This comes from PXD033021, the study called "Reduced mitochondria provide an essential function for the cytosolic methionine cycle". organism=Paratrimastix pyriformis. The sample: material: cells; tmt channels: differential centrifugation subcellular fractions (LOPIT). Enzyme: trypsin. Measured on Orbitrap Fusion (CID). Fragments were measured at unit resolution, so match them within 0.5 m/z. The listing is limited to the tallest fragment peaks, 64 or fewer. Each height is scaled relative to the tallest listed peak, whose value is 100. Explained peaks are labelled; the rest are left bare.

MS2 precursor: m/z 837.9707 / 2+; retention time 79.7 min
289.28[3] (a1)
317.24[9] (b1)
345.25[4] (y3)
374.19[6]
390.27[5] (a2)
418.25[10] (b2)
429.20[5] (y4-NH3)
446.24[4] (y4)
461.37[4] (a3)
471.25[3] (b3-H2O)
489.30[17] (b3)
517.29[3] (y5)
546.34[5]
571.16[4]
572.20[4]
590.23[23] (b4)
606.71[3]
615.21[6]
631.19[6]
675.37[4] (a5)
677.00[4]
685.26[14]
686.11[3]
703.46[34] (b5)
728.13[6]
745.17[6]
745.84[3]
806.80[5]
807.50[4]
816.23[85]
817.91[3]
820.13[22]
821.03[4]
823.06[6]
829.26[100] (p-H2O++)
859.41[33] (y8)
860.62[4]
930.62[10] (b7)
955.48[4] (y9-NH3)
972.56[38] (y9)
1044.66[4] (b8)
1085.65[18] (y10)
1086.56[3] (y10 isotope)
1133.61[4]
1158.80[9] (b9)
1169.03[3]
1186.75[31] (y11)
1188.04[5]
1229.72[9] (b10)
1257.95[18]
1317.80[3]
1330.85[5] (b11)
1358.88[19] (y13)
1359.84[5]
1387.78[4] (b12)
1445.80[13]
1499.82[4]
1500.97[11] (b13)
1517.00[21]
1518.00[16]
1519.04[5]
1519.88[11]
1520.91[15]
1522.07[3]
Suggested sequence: [TMT6plex]-STATLINNNATGLR [99%]
Chemical formula: C67[13C]4H124N21[15N]O24
Theoretical neutral mass: 1673.9263 Da
Precursor mass error: +0.3 ppm
Bond coverage: 13 of 13
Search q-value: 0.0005
Taxon: Paratrimastix pyriformis
Neutral mass: 1673.927 Da
Order taken from the database: none